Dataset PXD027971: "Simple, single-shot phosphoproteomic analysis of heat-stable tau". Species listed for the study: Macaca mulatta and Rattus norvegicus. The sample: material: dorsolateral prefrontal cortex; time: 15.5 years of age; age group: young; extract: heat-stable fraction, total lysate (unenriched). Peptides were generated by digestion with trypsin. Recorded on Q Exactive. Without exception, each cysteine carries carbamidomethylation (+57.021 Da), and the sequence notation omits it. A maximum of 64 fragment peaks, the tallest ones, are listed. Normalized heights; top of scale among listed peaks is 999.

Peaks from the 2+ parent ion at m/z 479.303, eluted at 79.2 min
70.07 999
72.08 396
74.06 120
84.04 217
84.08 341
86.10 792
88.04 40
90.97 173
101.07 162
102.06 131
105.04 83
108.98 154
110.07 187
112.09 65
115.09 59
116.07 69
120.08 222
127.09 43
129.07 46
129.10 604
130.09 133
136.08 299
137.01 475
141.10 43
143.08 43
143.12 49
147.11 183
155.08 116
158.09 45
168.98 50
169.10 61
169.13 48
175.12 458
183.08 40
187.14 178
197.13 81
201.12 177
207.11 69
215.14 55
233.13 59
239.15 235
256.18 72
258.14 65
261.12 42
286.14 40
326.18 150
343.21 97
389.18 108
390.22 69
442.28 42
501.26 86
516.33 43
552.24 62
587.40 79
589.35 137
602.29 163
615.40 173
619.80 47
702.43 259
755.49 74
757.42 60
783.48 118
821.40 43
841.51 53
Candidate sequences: {"VRIFVPAR": "99%"}
Modified residues: none; Calculated monoisotopic mass: 956.5920 Da; Observed mass: 956.591 Da; Order not shown by the fragments: V1-R2, P6-A7
Assignments:
70.07 999 imm(P)
72.08 396 imm(V)
74.06 120 unknown
84.04 217 unknown
84.08 341 unknown
86.10 792 imm(L/I)
88.04 40 unknown
90.97 173 unknown
101.07 162 unknown
102.06 131 unknown
105.04 83 unknown
108.98 154 unknown
110.07 187 unknown
112.09 65 imm(R-NH3)
115.09 59 unknown
116.07 69 unknown
120.08 222 imm(F)
127.09 43 unknown
129.07 46 unknown
129.10 604 unknown
130.09 133 unknown
136.08 299 unknown
137.01 475 unknown
141.10 43 PA-CO internal
143.08 43 unknown
143.12 49 unknown
147.11 183 unknown
155.08 116 unknown
158.09 45 y(1)-NH3
168.98 50 unknown
169.10 61 PA internal
169.13 48 VP-CO internal
175.12 458 y(1)
183.08 40 unknown
187.14 178 unknown
197.13 81 VP internal
201.12 177 unknown
207.11 69 unknown
215.14 55 unknown
233.13 59 unknown
239.15 235 b(2)-NH3
256.18 72 b(2)
258.14 65 unknown
261.12 42 unknown
286.14 40 unknown
326.18 150 y(3)-NH3
343.21 97 y(3)
389.18 108 unknown
390.22 69 unknown
442.28 42 y(4)
501.26 86 unknown
516.33 43 b(4)
552.24 62 unknown
587.40 79 a(5)
589.35 137 y(5)
602.29 163 unknown
615.40 173 b(5)
619.80 47 unknown
702.43 259 y(6)
755.49 74 a(7)
757.42 60 unknown
783.48 118 b(7)
821.40 43 unknown
841.51 53 y(7)-NH3